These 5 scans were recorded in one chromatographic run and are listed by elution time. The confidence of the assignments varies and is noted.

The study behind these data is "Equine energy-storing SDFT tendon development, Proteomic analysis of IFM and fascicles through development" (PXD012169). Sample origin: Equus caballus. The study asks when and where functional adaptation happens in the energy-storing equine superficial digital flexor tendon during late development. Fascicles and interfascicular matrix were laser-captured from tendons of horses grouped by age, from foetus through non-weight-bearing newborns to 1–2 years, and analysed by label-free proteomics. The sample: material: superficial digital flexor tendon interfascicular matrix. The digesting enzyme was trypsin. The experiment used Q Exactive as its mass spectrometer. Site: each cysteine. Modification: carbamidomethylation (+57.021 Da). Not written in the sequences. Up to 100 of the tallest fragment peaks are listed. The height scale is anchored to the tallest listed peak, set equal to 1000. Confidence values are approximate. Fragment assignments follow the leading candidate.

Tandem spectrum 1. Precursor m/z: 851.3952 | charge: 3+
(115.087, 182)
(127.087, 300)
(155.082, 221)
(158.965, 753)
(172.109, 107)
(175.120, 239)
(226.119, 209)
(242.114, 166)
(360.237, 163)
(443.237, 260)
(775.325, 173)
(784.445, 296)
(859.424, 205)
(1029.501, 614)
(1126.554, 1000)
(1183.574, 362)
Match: no peptide assigned

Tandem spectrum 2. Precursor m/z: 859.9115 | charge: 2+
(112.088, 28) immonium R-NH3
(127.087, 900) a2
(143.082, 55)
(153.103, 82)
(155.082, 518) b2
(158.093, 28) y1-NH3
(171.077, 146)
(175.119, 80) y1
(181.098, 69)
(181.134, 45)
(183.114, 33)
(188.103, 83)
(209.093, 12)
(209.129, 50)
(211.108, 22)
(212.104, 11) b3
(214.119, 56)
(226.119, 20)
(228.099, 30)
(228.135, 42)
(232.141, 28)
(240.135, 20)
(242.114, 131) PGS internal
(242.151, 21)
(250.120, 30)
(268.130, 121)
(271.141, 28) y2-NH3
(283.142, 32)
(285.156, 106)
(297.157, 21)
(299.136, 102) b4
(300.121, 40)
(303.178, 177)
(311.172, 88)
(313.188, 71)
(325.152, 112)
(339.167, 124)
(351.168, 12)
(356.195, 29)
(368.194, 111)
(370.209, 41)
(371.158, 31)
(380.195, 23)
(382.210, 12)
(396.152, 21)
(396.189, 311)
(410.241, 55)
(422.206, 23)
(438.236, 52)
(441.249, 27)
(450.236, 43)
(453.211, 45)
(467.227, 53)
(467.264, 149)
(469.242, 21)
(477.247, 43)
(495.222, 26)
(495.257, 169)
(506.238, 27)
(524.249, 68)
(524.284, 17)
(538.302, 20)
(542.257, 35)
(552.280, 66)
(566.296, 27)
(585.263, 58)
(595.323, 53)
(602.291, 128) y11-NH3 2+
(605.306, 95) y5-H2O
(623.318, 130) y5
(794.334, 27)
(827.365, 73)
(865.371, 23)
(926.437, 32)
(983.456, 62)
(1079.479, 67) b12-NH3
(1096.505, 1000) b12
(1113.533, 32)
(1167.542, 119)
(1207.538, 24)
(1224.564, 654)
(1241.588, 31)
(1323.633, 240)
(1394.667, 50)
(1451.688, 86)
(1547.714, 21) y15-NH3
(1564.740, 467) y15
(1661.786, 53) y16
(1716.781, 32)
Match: GPGSAEPRTGGETFSP[Oxidation]R (40%)

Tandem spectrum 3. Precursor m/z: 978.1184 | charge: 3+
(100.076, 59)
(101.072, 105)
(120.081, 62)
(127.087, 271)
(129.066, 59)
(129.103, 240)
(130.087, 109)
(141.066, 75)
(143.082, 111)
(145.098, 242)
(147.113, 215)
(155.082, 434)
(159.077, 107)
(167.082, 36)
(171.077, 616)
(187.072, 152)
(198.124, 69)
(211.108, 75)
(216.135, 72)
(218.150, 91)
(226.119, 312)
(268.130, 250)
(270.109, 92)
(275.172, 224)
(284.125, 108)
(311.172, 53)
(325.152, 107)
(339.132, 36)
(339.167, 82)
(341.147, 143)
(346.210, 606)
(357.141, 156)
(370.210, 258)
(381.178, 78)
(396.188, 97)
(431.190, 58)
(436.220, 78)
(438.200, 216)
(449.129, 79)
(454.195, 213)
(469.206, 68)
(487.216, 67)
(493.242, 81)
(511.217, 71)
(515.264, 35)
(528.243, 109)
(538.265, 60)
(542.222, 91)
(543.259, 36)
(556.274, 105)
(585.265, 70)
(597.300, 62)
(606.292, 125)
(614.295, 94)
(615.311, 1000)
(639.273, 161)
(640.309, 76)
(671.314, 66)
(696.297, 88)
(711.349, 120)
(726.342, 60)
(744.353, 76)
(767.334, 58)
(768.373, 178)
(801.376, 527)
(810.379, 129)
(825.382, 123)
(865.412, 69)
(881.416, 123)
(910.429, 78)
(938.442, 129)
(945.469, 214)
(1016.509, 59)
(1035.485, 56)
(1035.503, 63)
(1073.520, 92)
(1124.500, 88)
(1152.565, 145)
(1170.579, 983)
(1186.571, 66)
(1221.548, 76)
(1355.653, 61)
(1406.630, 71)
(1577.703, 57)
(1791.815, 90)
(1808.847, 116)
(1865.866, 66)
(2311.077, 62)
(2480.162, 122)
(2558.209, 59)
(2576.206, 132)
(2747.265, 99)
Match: no reliable match

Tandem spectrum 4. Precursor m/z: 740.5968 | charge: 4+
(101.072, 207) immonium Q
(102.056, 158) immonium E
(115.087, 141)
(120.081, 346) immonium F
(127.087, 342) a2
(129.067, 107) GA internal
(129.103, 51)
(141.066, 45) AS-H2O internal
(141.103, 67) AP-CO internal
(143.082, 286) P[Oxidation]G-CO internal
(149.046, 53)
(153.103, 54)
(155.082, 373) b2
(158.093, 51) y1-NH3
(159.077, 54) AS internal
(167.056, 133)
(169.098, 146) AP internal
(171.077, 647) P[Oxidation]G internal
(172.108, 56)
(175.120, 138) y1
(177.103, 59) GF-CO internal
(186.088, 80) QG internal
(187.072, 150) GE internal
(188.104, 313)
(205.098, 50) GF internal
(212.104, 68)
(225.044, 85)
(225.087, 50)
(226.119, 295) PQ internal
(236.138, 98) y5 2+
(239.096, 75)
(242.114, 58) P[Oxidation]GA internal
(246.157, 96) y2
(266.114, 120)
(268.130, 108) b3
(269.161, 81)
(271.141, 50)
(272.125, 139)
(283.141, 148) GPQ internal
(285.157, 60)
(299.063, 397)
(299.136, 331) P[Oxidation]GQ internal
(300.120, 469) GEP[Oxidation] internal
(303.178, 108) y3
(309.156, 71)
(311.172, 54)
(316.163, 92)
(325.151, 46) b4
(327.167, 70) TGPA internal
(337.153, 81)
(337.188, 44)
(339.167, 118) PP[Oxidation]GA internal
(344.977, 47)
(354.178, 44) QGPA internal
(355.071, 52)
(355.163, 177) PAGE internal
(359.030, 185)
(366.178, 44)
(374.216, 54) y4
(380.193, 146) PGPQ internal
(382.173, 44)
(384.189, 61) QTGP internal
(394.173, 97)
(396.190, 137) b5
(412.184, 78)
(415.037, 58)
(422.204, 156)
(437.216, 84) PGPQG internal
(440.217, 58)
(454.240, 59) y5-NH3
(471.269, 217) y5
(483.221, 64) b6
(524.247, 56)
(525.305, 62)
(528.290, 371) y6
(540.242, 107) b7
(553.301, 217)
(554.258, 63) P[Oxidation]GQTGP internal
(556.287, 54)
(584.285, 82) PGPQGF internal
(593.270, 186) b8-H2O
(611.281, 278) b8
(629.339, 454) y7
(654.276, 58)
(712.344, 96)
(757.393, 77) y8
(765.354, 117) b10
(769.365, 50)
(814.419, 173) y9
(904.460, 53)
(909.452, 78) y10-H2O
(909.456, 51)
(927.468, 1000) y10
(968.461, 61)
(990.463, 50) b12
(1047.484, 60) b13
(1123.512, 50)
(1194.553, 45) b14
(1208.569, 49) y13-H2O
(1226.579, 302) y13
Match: GPP[Oxidation]GASGAPGPQGFQGPAGEP[Oxidation]GEP[Oxidation]GQTGPAGAR (70%) / GP[Oxidation]PGASGAPGPQGFQGPAGEP[Oxidation]GEP[Oxidation]GQTGPAGAR (5%)
The site of the modification is ambiguous.

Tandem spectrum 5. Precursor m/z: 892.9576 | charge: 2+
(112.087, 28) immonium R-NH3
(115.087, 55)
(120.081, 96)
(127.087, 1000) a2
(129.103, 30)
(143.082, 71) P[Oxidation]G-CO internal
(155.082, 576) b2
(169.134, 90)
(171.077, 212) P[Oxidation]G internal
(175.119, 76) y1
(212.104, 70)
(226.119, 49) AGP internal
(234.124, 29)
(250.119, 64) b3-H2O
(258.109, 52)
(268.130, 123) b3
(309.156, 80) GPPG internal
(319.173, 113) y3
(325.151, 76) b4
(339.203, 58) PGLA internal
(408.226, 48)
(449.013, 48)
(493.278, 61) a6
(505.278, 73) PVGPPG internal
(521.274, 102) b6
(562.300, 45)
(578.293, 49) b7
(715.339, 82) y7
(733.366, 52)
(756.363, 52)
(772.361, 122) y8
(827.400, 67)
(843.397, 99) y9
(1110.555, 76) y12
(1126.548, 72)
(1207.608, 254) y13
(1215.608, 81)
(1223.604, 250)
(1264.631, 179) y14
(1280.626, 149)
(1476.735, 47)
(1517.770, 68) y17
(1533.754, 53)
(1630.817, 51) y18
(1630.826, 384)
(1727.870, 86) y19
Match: GPP[Oxidation]GPVGPPGLAGPP[Oxidation]GESGR (55%) / GPPGPVGPP[Oxidation]GLAGPP[Oxidation]GESGR (10%)
The site of the modification is ambiguous.